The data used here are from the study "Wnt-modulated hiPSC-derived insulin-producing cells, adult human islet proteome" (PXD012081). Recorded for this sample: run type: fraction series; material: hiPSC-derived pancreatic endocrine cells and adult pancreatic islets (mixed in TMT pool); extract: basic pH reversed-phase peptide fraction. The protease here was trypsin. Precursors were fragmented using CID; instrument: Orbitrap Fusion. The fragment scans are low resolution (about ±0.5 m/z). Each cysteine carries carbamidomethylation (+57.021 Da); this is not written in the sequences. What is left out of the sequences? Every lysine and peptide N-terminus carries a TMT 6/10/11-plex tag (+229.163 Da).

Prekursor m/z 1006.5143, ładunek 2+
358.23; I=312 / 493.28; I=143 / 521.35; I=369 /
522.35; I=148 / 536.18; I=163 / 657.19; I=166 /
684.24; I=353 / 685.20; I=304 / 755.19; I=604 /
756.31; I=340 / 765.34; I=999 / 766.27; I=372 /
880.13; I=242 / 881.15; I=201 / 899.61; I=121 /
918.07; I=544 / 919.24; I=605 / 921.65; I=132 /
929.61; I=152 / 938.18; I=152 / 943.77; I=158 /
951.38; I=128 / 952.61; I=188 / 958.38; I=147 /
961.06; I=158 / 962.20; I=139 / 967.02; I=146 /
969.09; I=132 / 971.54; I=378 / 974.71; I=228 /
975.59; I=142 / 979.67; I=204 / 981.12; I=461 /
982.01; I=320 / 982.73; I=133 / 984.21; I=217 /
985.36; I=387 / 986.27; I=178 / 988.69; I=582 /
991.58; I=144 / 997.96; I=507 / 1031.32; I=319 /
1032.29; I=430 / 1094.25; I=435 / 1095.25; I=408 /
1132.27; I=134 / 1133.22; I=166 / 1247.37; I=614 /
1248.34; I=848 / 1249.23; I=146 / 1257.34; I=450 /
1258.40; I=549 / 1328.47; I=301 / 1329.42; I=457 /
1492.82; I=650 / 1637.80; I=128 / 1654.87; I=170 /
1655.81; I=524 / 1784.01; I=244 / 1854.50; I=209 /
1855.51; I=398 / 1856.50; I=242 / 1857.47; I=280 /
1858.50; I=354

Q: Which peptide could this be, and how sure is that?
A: QYYAYLTDTQCK
P(correct): 99%

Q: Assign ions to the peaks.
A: y4+ (765.34); b8+ (1247.37); b4+ (755.19); b5+ (918.07); y6+ (981.12); y8+ (1257.34); y7+ (1094.25); y4+ isotope (766.27); b3+ (684.24); b4+ isotope (756.31); y6+ isotope (982.01); b6+ (1031.32); b1+ or y1-H2O+ (358.23); y9+ (1328.47); y5+ (880.13); y2+ (536.18); a2+ (493.28); b7+ (1132.27)

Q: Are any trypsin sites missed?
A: No.

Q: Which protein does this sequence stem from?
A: Phosphatidylserine synthase 1 (PTDSS1, P48651), residues 337 to 348.

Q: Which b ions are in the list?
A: b3, b4, b5, b6, b7 and b8.

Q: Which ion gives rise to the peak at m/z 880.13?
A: That peak, m/z 880.13, is y5+: the last 5 residues (DTQCK), charge 1+.